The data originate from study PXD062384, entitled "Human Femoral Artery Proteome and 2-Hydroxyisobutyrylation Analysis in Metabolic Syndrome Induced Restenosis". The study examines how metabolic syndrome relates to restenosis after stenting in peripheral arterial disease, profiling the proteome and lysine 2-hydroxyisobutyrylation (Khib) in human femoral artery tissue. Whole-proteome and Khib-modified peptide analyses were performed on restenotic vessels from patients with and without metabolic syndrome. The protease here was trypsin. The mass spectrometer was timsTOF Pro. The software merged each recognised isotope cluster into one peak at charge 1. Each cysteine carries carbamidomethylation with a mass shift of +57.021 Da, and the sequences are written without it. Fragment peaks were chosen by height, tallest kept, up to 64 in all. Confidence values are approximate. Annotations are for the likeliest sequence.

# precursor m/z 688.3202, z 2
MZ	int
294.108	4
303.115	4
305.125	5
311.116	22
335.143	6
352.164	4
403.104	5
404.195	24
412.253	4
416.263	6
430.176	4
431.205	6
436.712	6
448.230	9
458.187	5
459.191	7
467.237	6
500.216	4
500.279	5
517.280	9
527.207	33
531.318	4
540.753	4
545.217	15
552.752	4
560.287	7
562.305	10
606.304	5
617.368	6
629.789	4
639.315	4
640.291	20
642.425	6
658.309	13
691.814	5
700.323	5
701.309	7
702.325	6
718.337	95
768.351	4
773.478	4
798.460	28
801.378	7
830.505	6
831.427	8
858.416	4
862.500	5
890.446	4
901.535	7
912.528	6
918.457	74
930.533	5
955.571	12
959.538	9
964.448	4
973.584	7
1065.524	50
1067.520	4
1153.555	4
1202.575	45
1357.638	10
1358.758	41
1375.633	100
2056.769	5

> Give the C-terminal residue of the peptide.
Arginine, symbol R.

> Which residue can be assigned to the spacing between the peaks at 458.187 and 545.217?
Observed 87.030, residue mass 87.032, matched to serine (S).

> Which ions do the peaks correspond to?
718.34 [y(6)]; 831.43 [y(7)]; 918.46 [y(8)]; 1065.52 [y(9)]; 1202.58 [y(10)]; 311.12 [b(2)]; 458.19 [b(3)]; 545.22 [b(4)]; 658.31 [b(5)]; 700.32 [y(6)-H2O]; 701.31 [y(6)-NH3]; 527.21 [b(4)-H2O]; 640.29 [b(5)-H2O]; 1375.63 [precursor]

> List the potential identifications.
1) [Acetyl]-MHFSIPETESR: very high

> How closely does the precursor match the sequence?
From the calculated m/z, 688.3192, an error of +1.5 ppm follows.